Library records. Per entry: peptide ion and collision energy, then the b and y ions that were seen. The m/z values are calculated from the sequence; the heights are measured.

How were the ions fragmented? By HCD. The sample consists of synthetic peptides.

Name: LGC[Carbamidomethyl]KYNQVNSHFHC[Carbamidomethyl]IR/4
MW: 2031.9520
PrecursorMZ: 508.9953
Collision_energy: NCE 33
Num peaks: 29
171.113 19 b2
175.119 35 y1
288.203 6 y2
293.150 7 y4(2+)
331.143 3 b3
366.684 8 y5(2+)
432.705 2 b7(2+)
435.214 27 y6(2+)
448.234 26 y3
459.238 2 b4
478.730 18 y7(2+)
535.751 41 y8(2+)
568.279 21 y13(3+)
585.285 100 y9(2+)
585.293 100 y4
621.623 23 y14(3+)
622.302 14 b5
640.630 54 y15(3+)
649.315 12 y10(2+)
706.336 37 y11(2+)
732.361 62 y5
736.345 8 b6
787.868 61 y12(2+)
851.915 18 y13(2+)
864.403 3 b7
869.420 16 y6
956.452 14 y7
1070.495 20 y8
1169.563 6 y9

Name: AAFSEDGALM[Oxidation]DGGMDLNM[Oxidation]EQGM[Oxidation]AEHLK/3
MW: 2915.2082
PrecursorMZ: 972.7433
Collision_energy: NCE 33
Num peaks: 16
143.081 52 b2
147.113 42 y1
260.197 36 y2
290.150 60 b3
397.256 89 y3
526.298 38 y4
597.336 47 y5
749.310 20 b8
801.392 100 y7
929.451 39 y8
1027.918 23 y18(2+)
1058.494 54 y9
1084.460 21 y19(2+)
1205.529 31 y10
1319.572 44 y11
1432.656 15 y12

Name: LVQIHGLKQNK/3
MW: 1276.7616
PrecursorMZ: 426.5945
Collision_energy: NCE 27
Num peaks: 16
147.113 7 y1
213.160 23 b2
261.156 7 y2
341.218 5 b3
344.211 3 y6(2+)
389.214 5 y3
412.741 39 y7(2+)
469.283 28 y8(2+)
517.309 6 y4
533.312 90 y9(2+)
582.846 100 y10(2+)
630.393 3 y5
648.383 2 b6
687.415 26 y6
824.474 24 y7
937.558 5 y8

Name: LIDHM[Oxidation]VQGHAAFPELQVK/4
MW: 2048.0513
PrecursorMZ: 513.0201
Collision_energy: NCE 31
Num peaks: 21
147.113 29 y1
227.175 12 b2
240.134 4 b4(2+)
244.166 11 y4(2+)
246.181 21 y2
357.213 68 y6(2+)
374.240 8 y3
487.324 50 y4
524.256 47 b9(2+)
559.774 59 b10(2+)
569.959 5 y15(3+)
570.314 7 y10(2+)
595.293 100 b11(2+)
608.302 11 y16(3+)
616.366 23 y5
645.996 7 y17(3+)
668.827 45 b12(2+)
713.419 69 y6
860.488 12 y7
910.445 6 b8
931.525 10 y8